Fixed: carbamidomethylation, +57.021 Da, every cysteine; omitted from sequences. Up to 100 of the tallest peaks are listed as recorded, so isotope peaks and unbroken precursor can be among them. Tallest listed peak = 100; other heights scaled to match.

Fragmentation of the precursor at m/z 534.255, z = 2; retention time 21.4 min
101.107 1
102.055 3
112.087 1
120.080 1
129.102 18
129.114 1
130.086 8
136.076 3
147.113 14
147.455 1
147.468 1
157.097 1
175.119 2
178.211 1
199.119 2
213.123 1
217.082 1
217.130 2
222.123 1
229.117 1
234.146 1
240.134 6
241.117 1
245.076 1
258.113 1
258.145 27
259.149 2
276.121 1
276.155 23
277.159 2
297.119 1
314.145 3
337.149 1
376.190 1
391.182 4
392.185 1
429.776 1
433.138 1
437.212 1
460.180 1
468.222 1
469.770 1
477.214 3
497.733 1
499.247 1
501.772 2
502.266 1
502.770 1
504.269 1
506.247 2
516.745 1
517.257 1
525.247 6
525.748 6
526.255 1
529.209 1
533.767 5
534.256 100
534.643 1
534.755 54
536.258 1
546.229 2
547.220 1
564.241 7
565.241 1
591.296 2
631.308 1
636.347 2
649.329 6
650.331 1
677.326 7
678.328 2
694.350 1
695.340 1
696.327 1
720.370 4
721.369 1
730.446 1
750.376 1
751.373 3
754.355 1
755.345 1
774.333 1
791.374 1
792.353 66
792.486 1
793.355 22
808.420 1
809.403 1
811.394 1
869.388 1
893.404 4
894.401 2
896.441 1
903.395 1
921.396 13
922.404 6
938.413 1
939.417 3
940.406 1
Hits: {"(ac)-RDYSIDEK": "85%"}
Modifications: acetylation on the N-terminus; Chemical formula: C45H70N12O18; Monoisotopic mass: 1066.4931 Da; Intensity explained: 87%; Cleavages seen: 7 of 7; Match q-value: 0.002
Identified fragments: 101.11 is imm K, 102.06 is imm E, 112.09 is imm R-NH3, 129.10 is y1-H2O, 129.11 is imm R, 130.09 is y1-NH3, 136.08 is imm Y, 147.11 is y1, 199.12 is b1, 217.08 is int. DE-CO, 229.12 is int. ID, 245.08 is int. DE, 258.15 is y2-H2O, 259.15 is y2-H2O 13C, 276.16 is y2, 277.16 is y2 13C, 297.12 is b2-NH3, 314.15 is b2, 391.18 is y3, 392.19 is y3 13C, 460.18 is b3-NH3, 477.21 is b3, 504.27 is y4, 525.25 is precursor-H2O^2, 525.75 is precursor-H2O^2 13C, 534.26 is precursor^2, 534.76 is precursor^2 13C, 546.23 is b4-H2O, 547.22 is b4-NH3, 564.24 is b4, 565.24 is b4 13C, 591.30 is y5, 649.33 is a5, 650.33 is a5 13C, 677.33 is b5, 678.33 is b5 13C, 754.36 is y6, 792.35 is b6, 793.36 is b6 13C, 869.39 is y7, 893.40 is a7, 894.40 is a7 13C, 921.40 is b7, 922.40 is b7 13C

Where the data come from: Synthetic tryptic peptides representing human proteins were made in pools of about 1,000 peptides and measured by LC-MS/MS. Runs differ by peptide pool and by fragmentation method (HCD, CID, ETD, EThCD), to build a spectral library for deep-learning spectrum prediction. The spectra come from Orbitrap Fusion ETD, and fragmentation was by HCD. Material: synthetic peptides.